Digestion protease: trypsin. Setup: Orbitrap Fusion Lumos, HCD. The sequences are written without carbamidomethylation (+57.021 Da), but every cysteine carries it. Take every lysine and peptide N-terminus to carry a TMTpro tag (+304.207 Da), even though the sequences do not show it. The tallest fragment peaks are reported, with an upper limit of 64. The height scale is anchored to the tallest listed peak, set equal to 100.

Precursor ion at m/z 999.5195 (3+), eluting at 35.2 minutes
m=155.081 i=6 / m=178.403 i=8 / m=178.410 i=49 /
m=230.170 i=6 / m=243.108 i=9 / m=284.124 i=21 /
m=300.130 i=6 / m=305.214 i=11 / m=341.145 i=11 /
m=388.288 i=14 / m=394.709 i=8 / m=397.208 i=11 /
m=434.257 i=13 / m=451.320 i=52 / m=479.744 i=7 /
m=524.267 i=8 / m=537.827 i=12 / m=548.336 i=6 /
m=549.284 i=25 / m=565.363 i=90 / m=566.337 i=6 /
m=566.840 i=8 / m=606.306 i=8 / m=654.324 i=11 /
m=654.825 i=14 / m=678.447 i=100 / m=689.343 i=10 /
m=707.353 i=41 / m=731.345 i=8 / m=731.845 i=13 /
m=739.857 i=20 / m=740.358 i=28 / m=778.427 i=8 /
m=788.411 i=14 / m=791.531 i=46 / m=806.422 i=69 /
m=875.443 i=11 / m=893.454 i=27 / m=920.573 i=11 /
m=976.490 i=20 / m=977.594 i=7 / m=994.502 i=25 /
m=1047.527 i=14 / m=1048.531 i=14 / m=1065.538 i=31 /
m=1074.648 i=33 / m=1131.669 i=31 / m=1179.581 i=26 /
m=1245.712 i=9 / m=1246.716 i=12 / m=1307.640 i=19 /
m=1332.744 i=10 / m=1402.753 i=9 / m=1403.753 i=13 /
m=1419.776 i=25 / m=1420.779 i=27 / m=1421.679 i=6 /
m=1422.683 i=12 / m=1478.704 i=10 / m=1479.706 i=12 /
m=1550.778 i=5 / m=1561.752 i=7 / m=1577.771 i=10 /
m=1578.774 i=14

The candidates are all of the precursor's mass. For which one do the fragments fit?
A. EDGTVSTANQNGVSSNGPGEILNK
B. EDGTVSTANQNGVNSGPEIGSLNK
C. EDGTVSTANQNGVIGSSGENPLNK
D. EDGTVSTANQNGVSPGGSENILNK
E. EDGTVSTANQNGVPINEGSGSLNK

Answer: A
How many b and y ions match? 26 for A, 17 for B, 17 for C, 19 for D and 17 for E.

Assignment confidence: 99%
Matched peaks: 155.081 -> int. GP; 243.108 -> int. NQ; 284.124 -> int. PGE; 300.130 -> int. QNG; 305.214 -> whole tag; 341.145 -> int. GPGE; 397.208 -> int. PGEI; 434.257 -> b1; 451.320 -> y1; 537.827 -> y7 2+; 548.336 -> y2-NH3; 549.284 -> b2; 565.363 -> y2; 566.337 -> y8 2+; 566.840 -> y8 2+ 13C; 606.306 -> b3; 678.447 -> y3; 689.343 -> b4-H2O; 707.353 -> b4; 778.427 -> a5; 788.411 -> b5-H2O; 791.531 -> y4; 806.422 -> b5; 875.443 -> b6-H2O; 893.454 -> b6; 920.573 -> y5; 976.490 -> b7-H2O; 977.594 -> y6; 994.502 -> b7; 1047.527 -> b8-H2O; 1048.531 -> b8-H2O 13C; 1065.538 -> b8; 1074.648 -> y7; 1131.669 -> y8; 1179.581 -> b9; 1245.712 -> y9; 1246.716 -> y9 13C; 1307.640 -> b10; 1332.744 -> y10; 1402.753 -> y11-NH3; 1403.753 -> y11-NH3 13C; 1419.776 -> y11; 1420.779 -> y11 13C; 1421.679 -> b11; 1478.704 -> b12; 1479.706 -> b12 13C; 1577.771 -> b13; 1578.774 -> b13 13C